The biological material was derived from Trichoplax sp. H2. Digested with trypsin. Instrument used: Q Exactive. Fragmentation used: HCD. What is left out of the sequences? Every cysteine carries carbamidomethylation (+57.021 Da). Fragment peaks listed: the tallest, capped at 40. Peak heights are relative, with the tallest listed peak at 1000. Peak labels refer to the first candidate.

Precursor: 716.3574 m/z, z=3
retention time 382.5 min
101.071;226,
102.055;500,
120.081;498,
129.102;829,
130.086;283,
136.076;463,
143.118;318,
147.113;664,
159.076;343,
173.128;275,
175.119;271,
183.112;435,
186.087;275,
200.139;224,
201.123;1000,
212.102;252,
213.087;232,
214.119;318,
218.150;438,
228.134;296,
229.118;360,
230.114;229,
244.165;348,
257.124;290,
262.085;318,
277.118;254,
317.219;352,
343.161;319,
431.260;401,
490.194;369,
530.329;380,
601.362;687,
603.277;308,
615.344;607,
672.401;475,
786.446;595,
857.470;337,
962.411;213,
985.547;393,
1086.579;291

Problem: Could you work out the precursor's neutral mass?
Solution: Taking the proton mass 1.00728 off the m/z and then multiplying by 3 gives 2146.050 Da.

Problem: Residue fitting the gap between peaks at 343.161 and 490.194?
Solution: Between the peaks lies a gap of 147.033, matching methionine (M) with oxidation, for which the residue mass is 147.035.

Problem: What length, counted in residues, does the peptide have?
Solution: Residue count: 21.

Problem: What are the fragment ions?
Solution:
- 147.113: y1 +K
- 218.150: y2 +A
- 317.219: y3 +V
- 431.260: y4 +N
- 530.329: y5 +V
- 601.362: y6 +A
- 672.401: y7 +A
- 786.446: y8 +N
- 857.470: y9 +A
- 985.547: y11 +GA
- 1086.579: y12 +T
- 229.118: b2 +DL
- 343.161: b3 +N
- 490.194: b4 +M[+15.9949]
- 603.277: b5 +I
- 962.411: b8 +ETE
- 129.102: y1-18
- 130.086: y1-17
- 200.139: y2-18
- 201.123: a2
- 159.076: TG internal
- 186.087: AN internal
- 212.102: TGA-18 internal
- 214.119: VN internal
- 228.134: LN internal
- 230.114: TGA internal
- 257.124: AAN internal
- 262.085: NM[+15.9949] internal
- 102.055: Imm-E

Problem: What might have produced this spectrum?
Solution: DLNM[+15.9949]IETEVTGAANAAVNVAK
Certainty: 99%
Lower-ranked matches: none